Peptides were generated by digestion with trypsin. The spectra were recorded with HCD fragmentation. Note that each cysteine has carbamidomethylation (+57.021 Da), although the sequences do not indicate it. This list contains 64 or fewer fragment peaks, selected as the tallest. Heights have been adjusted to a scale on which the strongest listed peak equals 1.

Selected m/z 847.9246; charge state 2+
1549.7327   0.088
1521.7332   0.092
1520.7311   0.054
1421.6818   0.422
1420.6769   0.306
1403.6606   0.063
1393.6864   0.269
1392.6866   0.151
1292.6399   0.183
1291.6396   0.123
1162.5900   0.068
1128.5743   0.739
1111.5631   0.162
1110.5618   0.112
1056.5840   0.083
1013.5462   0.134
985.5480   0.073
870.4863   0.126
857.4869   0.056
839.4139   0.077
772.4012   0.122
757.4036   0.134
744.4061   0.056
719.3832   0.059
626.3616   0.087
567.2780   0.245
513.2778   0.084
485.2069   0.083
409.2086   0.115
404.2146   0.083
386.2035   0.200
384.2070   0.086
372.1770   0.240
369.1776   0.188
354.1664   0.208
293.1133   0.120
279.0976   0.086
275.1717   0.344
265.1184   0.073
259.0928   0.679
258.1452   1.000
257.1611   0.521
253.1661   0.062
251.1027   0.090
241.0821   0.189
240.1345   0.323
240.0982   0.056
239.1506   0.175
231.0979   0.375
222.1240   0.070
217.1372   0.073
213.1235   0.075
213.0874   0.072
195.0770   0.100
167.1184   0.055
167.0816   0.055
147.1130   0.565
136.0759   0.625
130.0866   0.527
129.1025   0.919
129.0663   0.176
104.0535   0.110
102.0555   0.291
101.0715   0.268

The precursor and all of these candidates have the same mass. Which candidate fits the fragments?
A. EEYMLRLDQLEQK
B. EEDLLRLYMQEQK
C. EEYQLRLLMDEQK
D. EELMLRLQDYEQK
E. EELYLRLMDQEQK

Answer: D

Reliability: firm
Peaks accounted for: 147.1130 = y_1, 275.1717 = y_2, 404.2146 = y_3, 567.2780 = y_4, 259.0928 = b_2, 372.1770 = b_3, 772.4012 = b_6, 1013.5462 = b_8, 1128.5743 = b_9, 1291.6396 = b_10, 1420.6769 = b_11, 129.1025 = y_1-H2O, 130.0866 = y_1-NH3, 257.1611 = y_2-H2O, 258.1452 = y_2-NH3, 386.2035 = y_3-H2O, 241.0821 = b_2-H2O, 354.1664 = b_3-H2O, 485.2069 = b_4-H2O, 1110.5618 = b_9-H2O, 1403.6606 = b_11-NH3, 102.0555 = a_1, 231.0979 = a_2, 744.4061 = a_6, 985.5480 = a_8, 1392.6866 = a_11, 839.4139 = p-NH3 2+, 251.1027 = DY-CO internal, 265.1184 = YE-CO internal, 279.0976 = DY internal, 293.1133 = YE internal, 513.2778 = RLQD internal, 101.0715 = Q immonium, 104.0535 = M immonium, 136.0759 = Y immonium, 1292.6399 = b_10 13C, 1421.6818 = b_11 13C